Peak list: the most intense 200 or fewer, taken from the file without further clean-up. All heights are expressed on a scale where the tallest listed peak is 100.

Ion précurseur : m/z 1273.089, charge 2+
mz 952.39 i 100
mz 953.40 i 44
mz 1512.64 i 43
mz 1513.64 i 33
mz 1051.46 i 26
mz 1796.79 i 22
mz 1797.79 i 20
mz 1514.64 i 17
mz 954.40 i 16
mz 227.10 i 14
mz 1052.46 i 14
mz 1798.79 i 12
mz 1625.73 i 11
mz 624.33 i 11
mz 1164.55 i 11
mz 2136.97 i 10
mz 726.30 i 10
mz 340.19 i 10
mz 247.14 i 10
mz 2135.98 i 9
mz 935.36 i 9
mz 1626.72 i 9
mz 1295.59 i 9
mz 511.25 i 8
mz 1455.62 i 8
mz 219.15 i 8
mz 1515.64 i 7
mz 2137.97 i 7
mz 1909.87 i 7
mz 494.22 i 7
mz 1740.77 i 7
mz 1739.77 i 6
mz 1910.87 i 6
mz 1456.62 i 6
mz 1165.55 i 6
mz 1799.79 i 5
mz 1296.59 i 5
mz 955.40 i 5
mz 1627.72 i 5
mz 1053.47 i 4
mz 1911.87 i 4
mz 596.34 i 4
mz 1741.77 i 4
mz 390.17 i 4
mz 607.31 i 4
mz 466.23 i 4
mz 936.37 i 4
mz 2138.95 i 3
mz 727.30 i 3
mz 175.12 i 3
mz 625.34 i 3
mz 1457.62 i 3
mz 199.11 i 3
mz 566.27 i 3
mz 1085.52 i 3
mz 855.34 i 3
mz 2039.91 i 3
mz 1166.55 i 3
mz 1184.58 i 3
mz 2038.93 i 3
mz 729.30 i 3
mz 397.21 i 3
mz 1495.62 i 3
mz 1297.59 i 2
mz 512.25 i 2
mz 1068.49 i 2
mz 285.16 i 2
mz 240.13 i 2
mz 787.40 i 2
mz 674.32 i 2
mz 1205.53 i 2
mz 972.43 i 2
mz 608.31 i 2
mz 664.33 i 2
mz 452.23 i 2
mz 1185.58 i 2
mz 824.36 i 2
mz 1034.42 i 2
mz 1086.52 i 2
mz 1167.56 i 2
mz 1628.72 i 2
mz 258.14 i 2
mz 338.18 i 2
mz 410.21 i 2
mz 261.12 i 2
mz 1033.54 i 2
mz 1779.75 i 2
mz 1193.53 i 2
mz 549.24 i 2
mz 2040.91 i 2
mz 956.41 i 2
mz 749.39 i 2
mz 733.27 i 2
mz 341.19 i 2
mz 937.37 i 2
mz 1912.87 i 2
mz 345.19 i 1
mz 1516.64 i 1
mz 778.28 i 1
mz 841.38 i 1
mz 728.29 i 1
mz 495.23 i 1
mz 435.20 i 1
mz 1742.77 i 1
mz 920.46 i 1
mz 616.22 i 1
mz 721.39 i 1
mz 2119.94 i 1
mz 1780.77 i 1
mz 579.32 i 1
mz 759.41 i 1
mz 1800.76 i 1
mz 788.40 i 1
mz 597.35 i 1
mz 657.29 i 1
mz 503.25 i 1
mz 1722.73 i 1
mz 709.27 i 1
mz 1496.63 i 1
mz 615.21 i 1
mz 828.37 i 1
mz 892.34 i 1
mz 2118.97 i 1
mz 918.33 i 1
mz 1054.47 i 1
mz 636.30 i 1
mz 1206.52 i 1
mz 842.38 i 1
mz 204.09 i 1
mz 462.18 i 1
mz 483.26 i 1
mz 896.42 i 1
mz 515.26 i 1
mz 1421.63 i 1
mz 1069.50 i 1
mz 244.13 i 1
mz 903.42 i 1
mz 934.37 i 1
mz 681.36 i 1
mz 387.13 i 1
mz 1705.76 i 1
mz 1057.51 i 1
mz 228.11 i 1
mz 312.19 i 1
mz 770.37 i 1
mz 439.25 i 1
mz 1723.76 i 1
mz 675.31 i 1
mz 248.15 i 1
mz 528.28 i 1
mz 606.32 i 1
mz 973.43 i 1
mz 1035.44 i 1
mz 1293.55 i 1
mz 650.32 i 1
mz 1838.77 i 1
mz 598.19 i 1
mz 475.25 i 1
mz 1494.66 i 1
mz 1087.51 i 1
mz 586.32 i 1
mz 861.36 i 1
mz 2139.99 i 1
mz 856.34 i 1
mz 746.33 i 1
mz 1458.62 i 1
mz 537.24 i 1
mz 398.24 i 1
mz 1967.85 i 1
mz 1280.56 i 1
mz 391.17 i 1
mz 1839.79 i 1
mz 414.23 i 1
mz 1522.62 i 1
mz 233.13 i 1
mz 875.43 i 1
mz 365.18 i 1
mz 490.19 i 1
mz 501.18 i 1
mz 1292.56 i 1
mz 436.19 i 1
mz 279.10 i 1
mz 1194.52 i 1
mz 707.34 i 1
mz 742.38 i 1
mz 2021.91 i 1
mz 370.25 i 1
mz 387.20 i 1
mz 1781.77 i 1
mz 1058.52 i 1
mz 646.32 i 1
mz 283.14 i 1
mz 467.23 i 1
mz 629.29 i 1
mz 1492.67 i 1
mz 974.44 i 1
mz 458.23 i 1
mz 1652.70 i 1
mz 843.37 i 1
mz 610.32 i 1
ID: VFYPELGNIGC(cam)MIVPEC(cam)NNYR
Certainty: 99%
Modified residues: carbamidomethylation on C11 and carbamidomethylation on C17; Calculated mass: 2544.1600 Da; Neutral mass: 2544.163 Da
Peak assignments: 175.12 is y1+, 199.11 is internal-PE-CO, 219.15 is a2+, 227.10 is internal-PE, 228.11 is internal-PE isotope, 233.13 is internal-YP-CO, 247.14 is b2+, 248.15 is b2+ isotope, 261.12 is internal-YP, 285.16 is internal-LGN, 338.18 is y2+, 340.19 is internal-PEL, 341.19 is internal-PEL isotope, 387.13 is internal-PEC(cam), 390.17 is internal-YPE, 391.17 is internal-YPE isotope, 397.21 is internal-PELG, 398.24 is internal-LGNI, 410.21 is b3+, 435.20 is y3-NH3+, 439.25 is internal-IVPE, 452.23 is y3+, 501.18 is internal-PEC(cam)N, 503.25 is internal-YPEL, 511.25 is internal-PELGN, 537.24 is internal-FYPE, 549.24 is y4-NH3+, 566.27 is y4+, 608.31 is a5+, 624.33 is internal-PELGNI, 625.34 is internal-PELGNI isotope, 636.30 is b5+, 709.27 is y5-NH3+, 721.39 is a6+, 726.30 is y5+, 727.30 is y5+ isotope, 749.39 is b6+, 778.28 is internal-PEC(cam)NNY, 855.34 is y6+, 856.34 is y6+ isotope, 903.42 is b8-NH3+, 920.46 is b8+, 935.36 is y7-NH3+, 936.37 is y7-NH3+ isotope, 937.37 is y7-NH3+ 2nd isotope, 952.39 is y7+, 953.40 is y7+ isotope, 954.40 is y7+ 2nd isotope, 955.40 is y7+ 3rd isotope, 1033.54 is b9+, 1051.46 is y8+, 1052.46 is y8+ isotope, 1053.47 is y8+ 2nd isotope, 1054.47 is y8+ 3rd isotope, 1068.49 is y18++, 1164.55 is y9+, 1165.55 is y9+ isotope, 1166.55 is y9+ 2nd isotope, 1167.56 is y9+ 3rd isotope, 1295.59 is y10+, 1296.59 is y10+ isotope, 1297.59 is y10+ 2nd isotope, 1455.62 is y11+, 1456.62 is y11+ isotope, 1457.62 is y11+ 2nd isotope, 1458.62 is y11+ 3rd isotope, 1495.62 is y12-NH3+, 1496.63 is y12-NH3+ isotope, 1512.64 is y12+, 1513.64 is y12+ isotope, 1514.64 is y12+ 2nd isotope, 1515.64 is y12+ 3rd isotope, 1625.73 is y13+, 1626.72 is y13+ isotope, 1627.72 is y13+ 2nd isotope, 1628.72 is y13+ 3rd isotope, 1722.73 is y14-NH3+, 1739.77 is y14+, 1740.77 is y14+ isotope, 1741.77 is y14+ 2nd isotope, 1742.77 is y14+ 3rd isotope, 1779.75 is y15-NH3+, 1780.77 is y15-NH3+ isotope, 1781.77 is y15-NH3+ 2nd isotope, 1796.79 is y15+, 1797.79 is y15+ isotope, 1798.79 is y15+ 2nd isotope, 1799.79 is y15+ 3rd isotope, 1909.87 is y16+, 1910.87 is y16+ isotope, 1911.87 is y16+ 2nd isotope, 1912.87 is y16+ 3rd isotope, 2038.93 is y17+, 2135.98 is y18+, 2136.97 is y18+ isotope, 2137.97 is y18+ 2nd isotope, 2138.95 is y18+ 3rd isotope

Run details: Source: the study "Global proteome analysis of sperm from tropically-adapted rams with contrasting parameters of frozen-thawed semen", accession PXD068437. Source organism: Ovis aries. Label-free shotgun proteomics of sperm from tropically adapted hair rams classified as high or low semen freezability based on the loss of post-thaw motility. Each ram contributed two pooled sperm samples, from odd- and even-numbered collection days, each run in technical duplicate. The aim was to find proteins linked to sperm cryotolerance. Sample details: strain: hair sheep. The digesting enzyme was trypsin. These spectra were measured on Q Exactive Plus.